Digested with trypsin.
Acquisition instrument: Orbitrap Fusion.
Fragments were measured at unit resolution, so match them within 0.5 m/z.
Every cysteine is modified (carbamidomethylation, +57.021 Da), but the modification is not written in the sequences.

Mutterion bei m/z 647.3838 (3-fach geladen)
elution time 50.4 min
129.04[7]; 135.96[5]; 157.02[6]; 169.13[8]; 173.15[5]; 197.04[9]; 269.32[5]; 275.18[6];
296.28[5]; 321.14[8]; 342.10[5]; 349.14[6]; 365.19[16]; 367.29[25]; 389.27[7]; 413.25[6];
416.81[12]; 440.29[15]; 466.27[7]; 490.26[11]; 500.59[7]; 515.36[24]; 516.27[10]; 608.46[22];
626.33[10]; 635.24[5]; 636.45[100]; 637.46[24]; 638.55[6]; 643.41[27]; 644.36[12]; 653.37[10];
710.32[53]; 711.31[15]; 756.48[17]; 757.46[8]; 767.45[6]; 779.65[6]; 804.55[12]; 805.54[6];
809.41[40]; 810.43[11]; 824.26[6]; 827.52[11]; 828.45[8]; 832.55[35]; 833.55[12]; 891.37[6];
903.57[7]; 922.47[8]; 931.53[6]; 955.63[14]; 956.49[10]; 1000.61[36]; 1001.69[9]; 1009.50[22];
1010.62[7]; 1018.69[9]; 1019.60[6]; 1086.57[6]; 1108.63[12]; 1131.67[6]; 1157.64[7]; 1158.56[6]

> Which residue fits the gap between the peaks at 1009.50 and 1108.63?
Gap 99.13: valine (V), residue mass 99.07.

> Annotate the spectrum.
275.18	y3 +AGK
389.27	y4 +N
490.26	y5 +T
653.37	y6 +Y
710.32	y7 +G
809.41	y8 +V
922.47	y9 +L
1009.50	y10 +S
1108.63	y11 +V
440.29	b4
269.32	b5(2+) +P
636.45	b6 +V
367.29	b7(2+) +P
832.55	b8 +V
416.81	b8(2+)
931.53	b9 +V
466.27	b9(2+)
1018.69	b10 +S
1131.67	b11 +L
1000.61	b10-H2O
767.45	b15-H2O(2+)
608.46	a6
804.55	a8
135.96	Y immonium
637.46	b6 13C
711.31	y7 13C
810.43	y8 13C
1001.69	b10-H2O 13C
1010.62	y10 13C
1019.60	b10 13C

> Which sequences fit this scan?
RVAIPVPVVSLVGYTNAGK - 99%

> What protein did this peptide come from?
GTP binding protein-like (HFLX, Q9FJM0), residues 304 to 322; number of other genes with the same peptide: 1.

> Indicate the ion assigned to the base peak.
m/z 636.45: b6, the first 6 residues (RVAIPV), charge 1+.